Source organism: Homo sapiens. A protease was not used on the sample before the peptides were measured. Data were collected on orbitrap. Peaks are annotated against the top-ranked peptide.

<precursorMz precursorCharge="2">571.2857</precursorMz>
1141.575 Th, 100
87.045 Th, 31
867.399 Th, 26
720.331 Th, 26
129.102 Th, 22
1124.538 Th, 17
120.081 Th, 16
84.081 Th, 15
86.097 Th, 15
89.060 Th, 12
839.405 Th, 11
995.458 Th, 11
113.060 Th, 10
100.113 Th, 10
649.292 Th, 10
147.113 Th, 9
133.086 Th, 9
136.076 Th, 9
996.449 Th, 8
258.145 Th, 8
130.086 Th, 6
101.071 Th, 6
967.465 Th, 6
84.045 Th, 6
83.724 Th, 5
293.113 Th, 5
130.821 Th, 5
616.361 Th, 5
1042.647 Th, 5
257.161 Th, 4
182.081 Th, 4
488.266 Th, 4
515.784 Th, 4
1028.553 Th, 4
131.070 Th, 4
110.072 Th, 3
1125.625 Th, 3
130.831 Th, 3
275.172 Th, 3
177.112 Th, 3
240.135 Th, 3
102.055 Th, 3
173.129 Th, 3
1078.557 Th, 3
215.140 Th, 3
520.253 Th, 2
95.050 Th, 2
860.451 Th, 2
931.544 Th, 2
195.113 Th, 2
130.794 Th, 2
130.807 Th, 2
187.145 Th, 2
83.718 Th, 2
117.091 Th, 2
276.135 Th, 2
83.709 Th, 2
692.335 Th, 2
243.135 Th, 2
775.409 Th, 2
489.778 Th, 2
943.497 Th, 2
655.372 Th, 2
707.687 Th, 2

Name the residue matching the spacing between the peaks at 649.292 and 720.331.
The match is alanine (A): gap 71.039, residue mass 71.037.

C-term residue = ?
Lysine (K).

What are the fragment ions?
imm(E-H2O) at 84.045, imm(K-NH3) at 84.081, imm(Q) at 101.071, imm(E) at 102.055, imm(F) at 120.081, y1-H2O at 129.102, y1-NH3 at 130.086, y1 at 147.113, y2-H2O at 257.161, y2-NH3 at 258.145, y2 at 275.172, b4 at 520.253, b5 at 649.292, a6 at 692.335, b6 at 720.331, a7 at 839.405, b7 at 867.399, a8 at 967.465, b8 at 995.458

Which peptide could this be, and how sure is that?
RSFEEAFQK, probability 99%